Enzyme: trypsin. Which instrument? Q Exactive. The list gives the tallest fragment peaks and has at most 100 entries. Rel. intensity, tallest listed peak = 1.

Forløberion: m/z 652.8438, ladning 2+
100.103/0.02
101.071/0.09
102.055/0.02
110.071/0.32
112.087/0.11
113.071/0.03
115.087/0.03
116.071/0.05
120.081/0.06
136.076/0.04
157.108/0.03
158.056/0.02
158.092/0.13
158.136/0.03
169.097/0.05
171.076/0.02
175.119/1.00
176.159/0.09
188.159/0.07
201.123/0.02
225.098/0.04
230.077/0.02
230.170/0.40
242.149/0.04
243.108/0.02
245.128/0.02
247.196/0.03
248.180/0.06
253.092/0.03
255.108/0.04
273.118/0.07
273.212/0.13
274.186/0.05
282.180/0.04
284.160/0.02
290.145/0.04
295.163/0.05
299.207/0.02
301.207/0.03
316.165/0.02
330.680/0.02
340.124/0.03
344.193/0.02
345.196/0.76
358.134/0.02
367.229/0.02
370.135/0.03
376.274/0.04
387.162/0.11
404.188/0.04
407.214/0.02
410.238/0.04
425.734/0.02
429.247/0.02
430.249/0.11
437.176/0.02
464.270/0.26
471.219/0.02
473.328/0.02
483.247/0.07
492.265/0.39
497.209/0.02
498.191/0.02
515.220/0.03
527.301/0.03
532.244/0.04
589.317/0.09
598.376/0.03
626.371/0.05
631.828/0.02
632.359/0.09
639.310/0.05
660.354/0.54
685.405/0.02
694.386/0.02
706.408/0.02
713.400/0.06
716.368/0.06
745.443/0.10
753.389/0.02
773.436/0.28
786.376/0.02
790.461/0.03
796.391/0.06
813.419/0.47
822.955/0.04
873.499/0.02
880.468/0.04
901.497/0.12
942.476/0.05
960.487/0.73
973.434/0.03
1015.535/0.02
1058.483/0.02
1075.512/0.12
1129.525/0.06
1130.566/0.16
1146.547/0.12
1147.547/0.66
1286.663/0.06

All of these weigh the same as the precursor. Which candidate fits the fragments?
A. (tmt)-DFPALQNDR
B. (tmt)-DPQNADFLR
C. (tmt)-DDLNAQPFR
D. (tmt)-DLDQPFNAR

Which one? A, (tmt)-DFPALQNDR. Matched b and y ions per candidate: 16 for A, 4 for B, 4 for C and 4 for D.

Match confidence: secure
Fragment assignments: 101.071 -> immonium Q; 112.087 -> immonium R-NH3; 120.081 -> immonium F; 157.108 -> y1-H2O; 158.092 -> y1-NH3; 169.097 -> internal PA; 175.119 -> y1; 230.077 -> internal ND; 230.170 -> tag ion; 242.149 -> internal LQ; 243.108 -> internal QN; 245.128 -> internal FP; 273.118 -> y2-NH3; 282.180 -> internal PAL; 290.145 -> y2; 316.165 -> internal FPA; 345.196 -> b1; 358.134 -> internal QND; 387.162 -> y3-NH3; 404.188 -> y3; 407.214 -> y7^2; 410.238 -> internal PALQ; 429.247 -> internal FPAL; 464.270 -> a2; 471.219 -> internal LQND; 492.265 -> b2; 515.220 -> y4-NH3; 532.244 -> y4; 589.317 -> b3; 632.359 -> a4; 639.310 -> internal PALQND; 660.354 -> b4; 716.368 -> y6; 745.443 -> a5; 773.436 -> b5; 796.391 -> y7-NH3; 813.419 -> y7; 873.499 -> a6; 901.497 -> b6; 942.476 -> y8-H2O; 960.487 -> y8; 1015.535 -> b7; 1130.566 -> b8